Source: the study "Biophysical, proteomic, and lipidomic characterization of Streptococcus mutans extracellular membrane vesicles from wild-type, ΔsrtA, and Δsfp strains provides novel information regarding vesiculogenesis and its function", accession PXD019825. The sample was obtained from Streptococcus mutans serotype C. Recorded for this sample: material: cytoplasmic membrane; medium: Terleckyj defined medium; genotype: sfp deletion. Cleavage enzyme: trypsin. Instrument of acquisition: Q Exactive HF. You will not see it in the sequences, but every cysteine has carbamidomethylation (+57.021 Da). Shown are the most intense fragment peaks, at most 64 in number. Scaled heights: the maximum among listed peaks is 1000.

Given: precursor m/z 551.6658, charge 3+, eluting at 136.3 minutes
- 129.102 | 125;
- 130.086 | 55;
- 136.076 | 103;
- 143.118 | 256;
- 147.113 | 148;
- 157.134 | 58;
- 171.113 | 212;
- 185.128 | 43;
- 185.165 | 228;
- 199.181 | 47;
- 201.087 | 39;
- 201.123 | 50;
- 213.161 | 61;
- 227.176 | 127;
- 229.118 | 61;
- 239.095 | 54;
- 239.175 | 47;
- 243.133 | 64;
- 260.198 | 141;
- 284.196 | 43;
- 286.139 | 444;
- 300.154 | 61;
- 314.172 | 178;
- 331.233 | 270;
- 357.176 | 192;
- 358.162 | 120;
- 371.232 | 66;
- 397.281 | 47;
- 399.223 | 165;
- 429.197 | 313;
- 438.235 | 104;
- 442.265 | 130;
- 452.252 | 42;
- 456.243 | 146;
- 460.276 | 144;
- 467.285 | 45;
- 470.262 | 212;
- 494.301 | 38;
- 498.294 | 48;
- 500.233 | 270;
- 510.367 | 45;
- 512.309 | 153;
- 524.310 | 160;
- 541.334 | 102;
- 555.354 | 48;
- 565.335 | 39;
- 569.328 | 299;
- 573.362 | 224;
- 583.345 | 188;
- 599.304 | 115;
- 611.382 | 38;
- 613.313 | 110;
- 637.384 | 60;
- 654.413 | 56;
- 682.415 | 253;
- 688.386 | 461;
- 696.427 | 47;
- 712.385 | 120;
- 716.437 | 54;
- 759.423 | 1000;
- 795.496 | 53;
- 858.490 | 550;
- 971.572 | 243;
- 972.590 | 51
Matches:
  VALGDLLLVADLEAIK [99%]
Modifications: none | Elemental formula: C76H133N17O23 | Intensity explained: 78% | Measured neutral mass: 1651.976 Da
Peaks accounted for:
147.113: y1
260.198: y2
331.233: y3
460.276: y4
573.362: y5
688.386: y6
759.423: y7
858.490: y8
971.572: y9
171.113: b2
284.196: b3
456.243: b5
569.328: b6
682.415: b7
795.496: b8
129.102: y1-H2O
130.086: y1-NH3
442.265: y4-H2O
555.354: y5-H2O
438.235: b5-H2O
143.118: a2
541.334: a6
654.413: a7
157.134: int(AL-CO)
185.128: int(AL)
185.165: int(LV-CO)
199.181: int(LL-CO)
201.087: int(EA)
201.123: int(DL-CO)
213.161: int(LV)
227.176: int(LL)
229.118: int(DL)
243.133: int(LE)
286.139: int(LGD)
300.154: int(ADL)
314.172: int(LEA)
357.176: int(ALGD)
358.162: int(DLE)
397.281: int(LLVA)
399.223: int(LGDL)
429.197: int(ADLE)